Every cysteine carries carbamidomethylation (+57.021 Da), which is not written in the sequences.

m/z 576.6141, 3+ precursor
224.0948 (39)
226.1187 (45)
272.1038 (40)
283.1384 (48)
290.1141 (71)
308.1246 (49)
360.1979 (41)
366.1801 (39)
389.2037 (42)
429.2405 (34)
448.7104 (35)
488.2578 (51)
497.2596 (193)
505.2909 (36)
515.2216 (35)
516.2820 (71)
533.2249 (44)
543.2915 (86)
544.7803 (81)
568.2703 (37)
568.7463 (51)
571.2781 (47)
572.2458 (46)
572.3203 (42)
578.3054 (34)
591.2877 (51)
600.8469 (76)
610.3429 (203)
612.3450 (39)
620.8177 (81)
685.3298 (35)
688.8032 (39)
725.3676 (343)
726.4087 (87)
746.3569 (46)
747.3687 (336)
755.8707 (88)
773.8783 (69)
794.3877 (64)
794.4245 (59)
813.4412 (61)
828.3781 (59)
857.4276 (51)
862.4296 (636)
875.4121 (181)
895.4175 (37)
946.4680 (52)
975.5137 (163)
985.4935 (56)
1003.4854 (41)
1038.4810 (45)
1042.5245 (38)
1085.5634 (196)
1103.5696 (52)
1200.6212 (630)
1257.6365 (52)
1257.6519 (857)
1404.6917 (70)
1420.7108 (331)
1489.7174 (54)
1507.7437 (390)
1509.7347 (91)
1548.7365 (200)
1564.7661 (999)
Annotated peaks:
1564.7661  y14
1257.6519  y11
862.4296  y7
1200.6212  y10
1507.7437  y13
725.3676  y6
1420.7108  y12
610.3429  y5
1085.5634  y9-H2O
497.2596  y4
975.5137  y8
620.8177  y11-NH3^2+
290.1141  b3-H2O
773.8783  y14-H2O^2+
1103.5696  y9
591.2877  int(PQIHD)
488.2578  y8^2+
308.1246  b3
283.1384  int(GPQ)
226.1187  int(PQ)
360.1979  y3
366.1801  int(IHD)
Putative peptide: YGSYGPQIHDLHNAR
Confidence: high
Modifications: none
Share of listed intensity explained: 67%
Cleavages seen: 12 of 14
Measured neutral mass: 1726.820 Da
Stretches of unproven order: N13-R15

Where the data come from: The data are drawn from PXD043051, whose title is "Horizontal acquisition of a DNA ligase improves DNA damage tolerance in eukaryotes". Biological source: Adineta vaga. Recorded for this sample: material: whole animal soluble protein extract. The protease here was trypsin. Spectra were acquired on timsTOF Pro.